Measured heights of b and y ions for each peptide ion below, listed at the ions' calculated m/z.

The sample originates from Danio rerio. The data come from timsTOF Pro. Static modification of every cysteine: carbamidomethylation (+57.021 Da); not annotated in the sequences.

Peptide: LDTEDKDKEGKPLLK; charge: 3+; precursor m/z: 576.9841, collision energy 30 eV
392.750 <471> = y7++,
470.334 <781> = y4,
514.311 <368> = y9++,
598.429 <643> = y5,
635.872 <413> = y11++,
655.450 <632> = y6,
678.836 <344> = b12++,
700.393 <402> = y12++,
735.378 <746> = b13++,
750.917 <482> = y13++,
784.493 <103> = y7,
791.920 <539> = b14++,
808.430 <999> = y14++,
817.357 <425> = b7,
912.588 <103> = y8,
945.452 <103> = b8,
1027.615 <161> = y9

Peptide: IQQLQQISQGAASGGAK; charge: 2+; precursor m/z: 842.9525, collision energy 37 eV
242.150 <52> = b2,
332.193 <137> = y4,
370.208 <999> = b3,
419.225 <97> = y5,
483.293 <189> = b4,
490.262 <93> = y6,
561.299 <173> = y7,
611.351 <97> = b5,
618.321 <81> = y8,
739.410 <36> = b6,
746.379 <129> = y9,
833.411 <89> = y10,
852.494 <250> = b7,
939.526 <129> = b8,
946.495 <185> = y11,
1067.584 <133> = b9,
1074.554 <48> = y12,
1202.612 <77> = y13,
1443.755 <97> = y15

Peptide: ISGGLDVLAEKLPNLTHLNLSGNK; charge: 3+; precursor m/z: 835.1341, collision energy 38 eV
315.166 <611> = b4,
318.177 <403> = y3,
405.209 <492> = y4,
428.250 <328> = b5,
441.743 <492> = y8++,
518.293 <358> = y5,
543.277 <462> = b6,
548.809 <373> = y10++,
598.848 <581> = b12++,
642.346 <343> = b7,
654.357 <820> = y12++,
704.396 <358> = b14++,
710.899 <716> = y13++,
745.420 <388> = y7,
755.430 <164> = b8,
839.468 <581> = y15++,
882.479 <671> = y8,
931.528 <567> = y17++,
981.063 <447> = y18++,
983.527 <268> = y9,
1038.576 <522> = y19++,
1083.604 <373> = b11,
1152.140 <656> = y22++,
1195.656 <552> = y23++,
1196.688 <999> = b12

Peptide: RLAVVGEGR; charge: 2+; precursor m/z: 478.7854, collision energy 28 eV
418.204 <189> = y4,
440.298 <170> = b4,
517.273 <848> = y5,
539.366 <207> = b5,
596.388 <980> = b6,
687.378 <547> = y7,
782.452 <999> = b8,
800.462 <698> = y8

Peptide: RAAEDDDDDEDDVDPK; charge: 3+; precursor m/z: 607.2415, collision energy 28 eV
244.166 <464> = y2,
299.183 <535> = b3,
329.643 <416> = b6++,
359.193 <571> = y3,
387.157 <749> = b7++,
428.225 <797> = b4,
444.670 <749> = b8++,
458.261 <630> = y4,
502.184 <999> = b9++,
543.252 <309> = b5,
566.705 <773> = b10++,
573.288 <440> = y5,
624.218 <452> = b11++,
658.279 <535> = b6,
688.315 <345> = y6,
773.306 <107> = b7,
817.357 <428> = y7,
888.333 <119> = b8,
932.384 <345> = y8,
1003.360 <285> = b9,
1047.411 <357> = y9,
1132.402 <428> = b10

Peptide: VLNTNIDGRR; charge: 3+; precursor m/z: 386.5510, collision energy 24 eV
252.138 <87> = y4++,
308.680 <104> = y5++,
331.220 <92> = y2,
365.701 <136> = y6++,
388.242 <169> = y3,
416.225 <142> = y7++,
428.250 <69> = b4,
473.247 <999> = y8++,
503.268 <94> = y4,
529.789 <364> = y9++,
616.353 <110> = y5,
730.395 <53> = y6,
770.404 <45> = b7

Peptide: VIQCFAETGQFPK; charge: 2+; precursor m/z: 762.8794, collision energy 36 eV
244.166 <512> = y2,
341.218 <999> = b3,
391.234 <500> = y3,
501.249 <599> = b4,
519.293 <325> = y4,
576.314 <612> = y5,
648.317 <487> = b5,
677.362 <712> = y6,
719.354 <275> = b6,
806.404 <849> = y7,
848.397 <400> = b7,
877.441 <612> = y8,
949.445 <287> = b8,
1006.466 <125> = b9,
1024.510 <537> = y9,
1134.525 <537> = b10,
1184.541 <137> = y10,
1281.593 <425> = b11,
1312.599 <112> = y11

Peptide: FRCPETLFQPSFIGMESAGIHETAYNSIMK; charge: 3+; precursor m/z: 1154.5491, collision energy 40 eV
597.285 <999> = y10++,
682.327 <741> = b11++,
755.376 <136> = y6,
755.861 <394> = b12++,
825.893 <545> = y15++,
826.413 <348> = y7,
891.413 <954> = y16++,
904.435 <197> = b7,
906.434 <136> = b15++,
919.924 <711> = y17++,
970.955 <424> = b16++,
1135.043 <605> = b20++,
1142.043 <379> = y21++,
1193.562 <575> = y10,
1206.072 <197> = y22++,
1521.737 <454> = y14,
1592.747 <136> = b28++

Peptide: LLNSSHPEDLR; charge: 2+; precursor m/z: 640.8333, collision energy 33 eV
288.203 <861> = y2,
341.218 <537> = b3,
403.230 <674> = y3,
428.250 <999> = b4,
629.325 <150> = y5,
652.341 <362> = b6,
749.394 <137> = b7,
766.384 <125> = y6,
853.416 <549> = y7,
940.448 <500> = y8,
993.464 <587> = b9,
1167.575 <225> = y10

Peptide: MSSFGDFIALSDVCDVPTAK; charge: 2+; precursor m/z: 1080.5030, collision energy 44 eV
218.150 <37> = y2,
219.080 <58> = b2,
306.112 <83> = b3,
319.198 <89> = y3,
416.250 <999> = y4,
453.180 <74> = b4,
510.202 <34> = b5,
515.319 <230> = y5,
625.229 <293> = b6,
630.346 <159> = y6,
772.297 <236> = b7,
790.376 <236> = y7,
885.381 <227> = b8,
889.445 <126> = y8,
956.418 <330> = b9,
1004.472 <117> = y9,
1069.502 <176> = b10,
1091.504 <300> = y10,
1156.534 <58> = b11,
1204.588 <55> = y11,
1271.561 <15> = b12,
1275.625 <108> = y12,
1370.630 <15> = b13,
1388.709 <16> = y13,
1530.660 <18> = b14,
1535.777 <65> = y14,
1650.804 <15> = y15

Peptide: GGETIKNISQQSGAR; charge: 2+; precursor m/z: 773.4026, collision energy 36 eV
244.093 <682> = b3,
303.178 <324> = y3,
345.140 <943> = b4,
390.210 <359> = y4,
458.225 <788> = b5,
518.268 <542> = y5,
586.320 <366> = b6,
646.327 <373> = y6,
700.362 <457> = b7,
733.359 <999> = y7,
813.446 <317> = b8,
846.443 <415> = y8,
900.479 <225> = b9,
960.486 <718> = y9,
1028.537 <148> = b10,
1088.581 <162> = y10,
1201.665 <267> = y11,
1302.712 <338> = y12,
1371.686 <70> = b14

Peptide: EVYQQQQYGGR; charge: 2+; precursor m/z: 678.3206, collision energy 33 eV
229.118 <374> = b2,
232.140 <147> = y2,
289.162 <999> = y3,
392.182 <177> = b3,
452.225 <760> = y4,
520.240 <121> = b4,
580.284 <775> = y5,
648.299 <68> = b5,
708.342 <206> = y6,
776.357 <118> = b6,
836.401 <59> = y7,
904.416 <156> = b7,
964.460 <560> = y8,
1067.479 <118> = b8,
1124.501 <80> = b9,
1127.523 <112> = y9

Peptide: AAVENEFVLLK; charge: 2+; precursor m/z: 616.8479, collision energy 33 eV
242.150 <449> = b3,
371.193 <999> = b4,
373.281 <146> = y3,
472.349 <123> = y4,
485.235 <258> = b5,
614.278 <101> = b6,
619.418 <561> = y5,
748.460 <674> = y6,
761.346 <404> = b7,
860.415 <494> = b8,
862.503 <281> = y7,
973.499 <494> = b9,
991.546 <606> = y8,
1090.614 <539> = y9,
1161.651 <101> = y10

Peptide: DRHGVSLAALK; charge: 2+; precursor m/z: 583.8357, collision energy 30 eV
260.197 <125> = y2,
331.234 <262> = y3,
402.271 <999> = y4,
409.194 <899> = b3,
466.216 <549> = b4,
515.355 <537> = y5,
565.284 <262> = b5,
602.387 <300> = y6,
652.316 <137> = b6,
758.477 <137> = y8,
765.400 <312> = b7,
836.437 <362> = b8,
895.536 <125> = y9,
907.474 <112> = b9,
1020.559 <325> = b10